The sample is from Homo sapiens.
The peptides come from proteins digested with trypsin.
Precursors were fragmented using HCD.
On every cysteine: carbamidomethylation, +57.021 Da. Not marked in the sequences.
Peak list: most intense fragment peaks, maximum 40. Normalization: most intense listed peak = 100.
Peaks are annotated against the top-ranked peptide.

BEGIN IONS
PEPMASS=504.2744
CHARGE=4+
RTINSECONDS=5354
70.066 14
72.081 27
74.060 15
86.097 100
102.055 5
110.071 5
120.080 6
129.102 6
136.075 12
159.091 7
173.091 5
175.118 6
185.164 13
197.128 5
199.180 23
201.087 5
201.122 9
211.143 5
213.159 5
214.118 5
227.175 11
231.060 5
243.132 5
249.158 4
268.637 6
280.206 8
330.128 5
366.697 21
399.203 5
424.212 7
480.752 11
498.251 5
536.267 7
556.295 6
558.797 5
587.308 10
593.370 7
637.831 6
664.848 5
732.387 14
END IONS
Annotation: 70.066 is imm. P | 72.081 is imm. V | 74.060 is imm. T | 86.097 is imm. L/I | 102.055 is imm. E | 110.071 is imm. H | 173.091 is AT internal | 175.118 is y1 | 185.164 is VI-CO internal | 197.128 is PV internal | 199.180 is a2 | 201.087 is EA internal | 213.159 is VI internal | 214.118 is GGV internal | 227.175 is b2 | 243.132 is LE internal | 268.637 is y4(2+) | 330.128 is EAQ(+0.98) internal | 366.697 is y6(2+) | 424.212 is y7(2+) | 480.752 is y8(2+) | 536.267 is y4 | 556.295 is b5 | 558.797 is y10(2+) | 587.308 is y11(2+) | 637.831 is y12(2+) | 732.387 is y6
Peptide candidates:
- LLEAQ(+0.98)IATGGVIDPVHSHR (98%)
PTMs: deamidation on Q5 | Theoretical neutral mass: 2013.0643 Da | Mass error: +2.1 ppm | Neutral mass: 2013.068 Da | Stretches of unproven order: E3-Q5, I6-A7, G10-V11, P14-V15, H16-H18